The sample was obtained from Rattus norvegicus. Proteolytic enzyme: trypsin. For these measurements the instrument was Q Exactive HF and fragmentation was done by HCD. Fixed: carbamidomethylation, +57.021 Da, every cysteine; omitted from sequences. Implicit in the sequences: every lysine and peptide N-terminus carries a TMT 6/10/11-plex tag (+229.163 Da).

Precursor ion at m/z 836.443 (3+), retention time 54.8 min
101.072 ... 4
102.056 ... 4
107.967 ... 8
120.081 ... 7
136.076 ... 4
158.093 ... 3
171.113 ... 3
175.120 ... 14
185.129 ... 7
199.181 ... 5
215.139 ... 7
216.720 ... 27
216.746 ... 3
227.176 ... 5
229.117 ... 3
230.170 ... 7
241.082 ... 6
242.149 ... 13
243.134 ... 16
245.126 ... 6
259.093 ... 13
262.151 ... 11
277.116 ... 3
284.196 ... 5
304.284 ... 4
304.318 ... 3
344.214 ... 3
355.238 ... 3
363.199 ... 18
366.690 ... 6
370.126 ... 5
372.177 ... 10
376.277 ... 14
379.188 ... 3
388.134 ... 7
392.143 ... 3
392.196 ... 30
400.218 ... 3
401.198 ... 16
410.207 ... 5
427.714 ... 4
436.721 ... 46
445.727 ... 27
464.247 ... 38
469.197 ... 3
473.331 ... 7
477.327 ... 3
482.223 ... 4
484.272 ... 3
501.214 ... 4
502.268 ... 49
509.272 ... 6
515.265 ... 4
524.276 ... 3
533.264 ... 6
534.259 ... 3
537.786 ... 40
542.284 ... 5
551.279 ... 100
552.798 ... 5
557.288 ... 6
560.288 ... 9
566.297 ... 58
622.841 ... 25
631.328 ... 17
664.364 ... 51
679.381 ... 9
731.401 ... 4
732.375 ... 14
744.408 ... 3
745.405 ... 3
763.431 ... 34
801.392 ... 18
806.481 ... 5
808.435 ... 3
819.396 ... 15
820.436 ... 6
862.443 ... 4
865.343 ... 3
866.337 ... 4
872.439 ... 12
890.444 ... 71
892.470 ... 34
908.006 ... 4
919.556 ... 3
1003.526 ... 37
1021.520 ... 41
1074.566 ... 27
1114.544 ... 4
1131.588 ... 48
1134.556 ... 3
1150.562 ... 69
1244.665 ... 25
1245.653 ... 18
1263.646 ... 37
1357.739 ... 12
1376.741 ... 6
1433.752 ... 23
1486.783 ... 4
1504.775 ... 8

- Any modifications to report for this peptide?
  No.

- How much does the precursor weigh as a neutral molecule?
  2506.307 Da, obtained as 3 × (m/z − 1.00728).

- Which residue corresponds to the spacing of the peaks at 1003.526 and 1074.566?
  That is a gap of 71.040, so it matches alanine (A) (residue mass 71.037).

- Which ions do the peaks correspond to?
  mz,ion
102.056,immonium E
158.093,y1-NH3
171.113,int(GL)
175.120,y1
185.129,int(AL)
199.181,int(LL-CO)
215.139,int(LE-CO)
227.176,int(LL)
229.117,int(EV)
230.170,intact tag
241.082,int(EE-H2O)
242.149,int(LAG)
243.134,int(LE)
245.126,y2-NH3
259.093,int(EE)
262.151,y2
284.196,int(GLL)
344.214,b1
363.199,y3
370.126,int(EEE-H2O)
372.177,int(LEE)
388.134,int(EEE)
464.247,y4
533.264,y5-H2O
534.259,y5-NH3
542.284,b3-H2O
551.279,y5
560.288,b3
631.328,b4
664.364,y6
732.375,b5
763.431,y7
801.392,b6-H2O
862.443,a7
872.439,b7-H2O
890.444,b7
892.470,y8
1003.526,b8
1021.520,y9
1074.566,b9
1131.588,b10
1150.562,y10
1244.665,b11
1263.646,y11
1376.741,y12
1433.752,y13
1486.783,b13
1504.775,y14

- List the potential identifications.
  NSEATSALAGLLEEEVLSTTSR
Confidence: 0.99

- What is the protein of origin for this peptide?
  WD repeat-containing protein 35 (Wdr35, A6N6J5), residues 986 to 1007.

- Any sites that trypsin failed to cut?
  Missed cleavages: none.